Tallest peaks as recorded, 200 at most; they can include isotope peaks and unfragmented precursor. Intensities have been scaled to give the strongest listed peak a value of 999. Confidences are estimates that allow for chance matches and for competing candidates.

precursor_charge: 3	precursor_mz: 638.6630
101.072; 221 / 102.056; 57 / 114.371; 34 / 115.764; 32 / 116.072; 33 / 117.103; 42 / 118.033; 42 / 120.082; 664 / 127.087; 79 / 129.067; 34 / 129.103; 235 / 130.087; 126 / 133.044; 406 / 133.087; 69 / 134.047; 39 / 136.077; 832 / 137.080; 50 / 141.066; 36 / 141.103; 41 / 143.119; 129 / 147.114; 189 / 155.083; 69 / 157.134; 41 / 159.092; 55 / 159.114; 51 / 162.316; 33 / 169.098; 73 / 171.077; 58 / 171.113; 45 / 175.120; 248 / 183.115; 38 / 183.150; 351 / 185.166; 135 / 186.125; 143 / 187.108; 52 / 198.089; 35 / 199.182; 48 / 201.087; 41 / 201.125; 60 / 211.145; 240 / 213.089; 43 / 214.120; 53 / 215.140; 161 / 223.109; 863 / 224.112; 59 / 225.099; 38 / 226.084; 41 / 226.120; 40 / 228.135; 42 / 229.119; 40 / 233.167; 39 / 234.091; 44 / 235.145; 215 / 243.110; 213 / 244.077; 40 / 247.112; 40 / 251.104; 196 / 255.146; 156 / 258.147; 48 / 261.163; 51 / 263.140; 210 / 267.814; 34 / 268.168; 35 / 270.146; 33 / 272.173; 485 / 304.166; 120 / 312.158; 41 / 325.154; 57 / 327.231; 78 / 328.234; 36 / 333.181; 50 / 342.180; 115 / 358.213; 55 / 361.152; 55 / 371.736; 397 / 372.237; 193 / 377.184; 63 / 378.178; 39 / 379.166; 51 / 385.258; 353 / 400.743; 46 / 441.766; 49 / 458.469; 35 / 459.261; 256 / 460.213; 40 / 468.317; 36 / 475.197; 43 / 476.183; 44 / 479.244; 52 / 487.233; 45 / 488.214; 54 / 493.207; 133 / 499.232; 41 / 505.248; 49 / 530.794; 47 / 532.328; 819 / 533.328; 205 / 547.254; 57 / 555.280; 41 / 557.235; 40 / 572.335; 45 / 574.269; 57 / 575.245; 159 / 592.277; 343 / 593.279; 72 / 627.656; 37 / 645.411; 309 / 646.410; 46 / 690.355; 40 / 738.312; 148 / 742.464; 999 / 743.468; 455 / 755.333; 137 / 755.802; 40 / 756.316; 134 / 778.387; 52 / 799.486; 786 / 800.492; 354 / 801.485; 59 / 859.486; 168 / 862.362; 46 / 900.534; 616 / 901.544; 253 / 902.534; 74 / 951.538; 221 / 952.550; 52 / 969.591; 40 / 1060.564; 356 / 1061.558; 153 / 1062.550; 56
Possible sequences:
  SYQNVYVC[+57.0215]TGPLFLPR, 99%
Precursor mass error: +8.7 ppm; Backbone bonds with an ion: 14 of 15; Protein: Endonuclease G, mitochondrial (ENDOG, Q14249)
Peak identities: 101.072 -> imm. Q, 120.082 -> imm. F, 127.087 -> int GP-28, 133.044 -> imm. C(cam), 134.047 -> imm. C(cam) 13C, 136.077 -> imm. Y, 137.080 -> imm. Y 13C, 155.083 -> int GP, 175.120 -> y1, 183.150 -> int PL-28, 186.125 -> int NV-28, 211.145 -> int PL, 214.120 -> int NV, 223.109 -> a2, 224.112 -> a2 13C, 233.167 -> int LF-28, 235.145 -> int VY-28, 243.110 -> int QN, 251.104 -> b2, 255.146 -> y2-17, 261.163 -> int LF, 263.140 -> int VY, 268.168 -> int GPL, 272.173 -> y2, 342.180 -> int QNV, 358.213 -> int PLF, 361.152 -> b3-18, 371.736 -> y6^2+, 372.237 -> y6^2+ 13C, 377.184 -> int NVY, 379.166 -> b3, 385.258 -> y3, 441.766 -> y8-18^2+, 475.197 -> b4-18, 476.183 -> b4-17, 493.207 -> b4, 532.328 -> y4, 533.328 -> y4 13C, 574.269 -> b5-18, 575.245 -> b5-17, 592.277 -> b5, 593.279 -> b5 13C, 645.411 -> y5, 646.410 -> y5 13C, 738.312 -> b6-17, 742.464 -> y6, 743.468 -> y6 13C, 755.333 -> b6, 799.486 -> y7, 800.492 -> y7 13C, 900.534 -> y8, 901.544 -> y8 13C, 1060.564 -> y9, 1061.558 -> y9 13C

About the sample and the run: The sample material stems from Homo sapiens. Proteins were subjected to digestion with trypsin. Fragmentation mode: HCD.